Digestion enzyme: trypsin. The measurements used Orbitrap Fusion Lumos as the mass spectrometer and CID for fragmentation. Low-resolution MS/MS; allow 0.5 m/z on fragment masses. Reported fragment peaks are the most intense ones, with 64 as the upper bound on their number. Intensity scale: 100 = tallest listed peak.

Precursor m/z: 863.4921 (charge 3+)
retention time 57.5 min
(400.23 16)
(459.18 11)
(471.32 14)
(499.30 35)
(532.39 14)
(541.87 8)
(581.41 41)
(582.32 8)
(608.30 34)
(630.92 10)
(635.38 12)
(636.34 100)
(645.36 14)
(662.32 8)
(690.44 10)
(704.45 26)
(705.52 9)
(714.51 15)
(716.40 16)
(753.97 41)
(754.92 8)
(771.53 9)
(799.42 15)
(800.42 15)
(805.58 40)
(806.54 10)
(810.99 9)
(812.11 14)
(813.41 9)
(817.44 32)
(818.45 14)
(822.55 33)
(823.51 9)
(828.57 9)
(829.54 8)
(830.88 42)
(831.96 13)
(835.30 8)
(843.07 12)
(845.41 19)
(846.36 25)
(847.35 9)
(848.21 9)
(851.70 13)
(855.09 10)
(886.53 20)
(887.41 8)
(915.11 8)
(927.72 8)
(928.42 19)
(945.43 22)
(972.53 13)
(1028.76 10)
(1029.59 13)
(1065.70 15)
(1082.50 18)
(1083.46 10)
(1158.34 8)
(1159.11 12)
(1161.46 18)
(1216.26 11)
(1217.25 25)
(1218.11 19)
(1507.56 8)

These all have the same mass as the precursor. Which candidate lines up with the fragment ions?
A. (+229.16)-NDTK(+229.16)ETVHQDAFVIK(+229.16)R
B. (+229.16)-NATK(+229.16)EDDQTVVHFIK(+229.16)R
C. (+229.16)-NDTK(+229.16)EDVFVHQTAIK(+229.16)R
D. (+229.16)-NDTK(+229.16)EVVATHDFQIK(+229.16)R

(+229.16)-NDTK(+229.16)EDVFVHQTAIK(+229.16)R (C). Count of matched b and y ions: 7 for A, 5 for B, 20 for C and 8 for D.

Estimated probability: 0.99
Identified fragments: 459.18 -> b2 or b4^2, 532.39 -> y2, 541.87 -> y7^2, 581.41 -> b6^2, 630.92 -> b7^2, 645.36 -> y3, 704.45 -> b8^2, 714.51 -> y10^2, 716.40 -> y4, 753.97 -> b9^2, 799.42 -> y5-H2O, 800.42 -> y5-NH3, 805.58 -> b15^3, 813.41 -> b10-H2O^2, 817.44 -> y5, 818.45 -> y5 13C, 822.55 -> b10^2, 886.53 -> b11^2, 945.43 -> y6, 972.53 -> b13^2, 1065.70 -> y14^2, 1082.50 -> y7, 1083.46 -> y7 13C, 1161.46 -> b6